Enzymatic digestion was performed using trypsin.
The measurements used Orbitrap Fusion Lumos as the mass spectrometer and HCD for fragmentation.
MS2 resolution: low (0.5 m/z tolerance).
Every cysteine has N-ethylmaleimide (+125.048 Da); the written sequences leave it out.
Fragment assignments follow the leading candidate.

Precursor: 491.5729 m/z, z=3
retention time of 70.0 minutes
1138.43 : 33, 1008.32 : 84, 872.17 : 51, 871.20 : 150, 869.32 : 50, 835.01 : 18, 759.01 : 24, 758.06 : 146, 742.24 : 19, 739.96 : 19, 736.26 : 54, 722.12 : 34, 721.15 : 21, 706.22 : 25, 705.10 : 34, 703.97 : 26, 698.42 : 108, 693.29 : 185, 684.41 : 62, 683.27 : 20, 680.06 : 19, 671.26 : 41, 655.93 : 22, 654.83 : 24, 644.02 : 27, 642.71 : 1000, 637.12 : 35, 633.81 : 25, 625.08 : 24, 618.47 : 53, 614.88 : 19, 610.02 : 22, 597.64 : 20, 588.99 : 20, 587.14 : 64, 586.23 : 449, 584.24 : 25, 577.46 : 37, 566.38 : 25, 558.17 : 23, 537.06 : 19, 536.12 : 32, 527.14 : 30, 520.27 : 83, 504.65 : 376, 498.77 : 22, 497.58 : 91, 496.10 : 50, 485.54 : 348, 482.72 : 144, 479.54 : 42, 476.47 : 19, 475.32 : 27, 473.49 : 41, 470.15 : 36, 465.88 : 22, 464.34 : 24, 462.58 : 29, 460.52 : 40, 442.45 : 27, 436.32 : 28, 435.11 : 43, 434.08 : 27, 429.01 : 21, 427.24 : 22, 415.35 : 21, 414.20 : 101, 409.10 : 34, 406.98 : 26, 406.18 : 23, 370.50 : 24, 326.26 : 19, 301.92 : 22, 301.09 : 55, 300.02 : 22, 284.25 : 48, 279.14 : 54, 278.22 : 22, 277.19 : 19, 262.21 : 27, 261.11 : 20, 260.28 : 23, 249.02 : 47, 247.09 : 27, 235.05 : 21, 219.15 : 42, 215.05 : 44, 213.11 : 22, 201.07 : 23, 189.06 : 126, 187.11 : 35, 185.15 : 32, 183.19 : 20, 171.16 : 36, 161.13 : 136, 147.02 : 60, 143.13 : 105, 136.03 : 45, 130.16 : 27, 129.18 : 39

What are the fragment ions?
136.03: Imm-Y | 147.02: y1 | 161.13: a2 | 189.06: b2 | 409.10: y3 | 485.54: precursor-18^3 | 496.10: y4 | 504.65: y8^2 | 586.23: y9^2 | 642.71: y10^2 | 693.29: y11^2 | 758.06: y6 | 759.01: y6 iso1 | 871.20: y7 | 872.17: y7 iso1 | 1008.32: y8

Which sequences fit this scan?
STIYHIDFSFDK 0.99

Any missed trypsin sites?
There are none.

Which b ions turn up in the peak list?
b2.

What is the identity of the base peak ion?
m/z 642.71 is y10^2: the last 10 residues (IYHIDFSFDK), charge 2+.

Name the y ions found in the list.
y1, y3, y4, y6, y7, y8, y9, y10 and y11.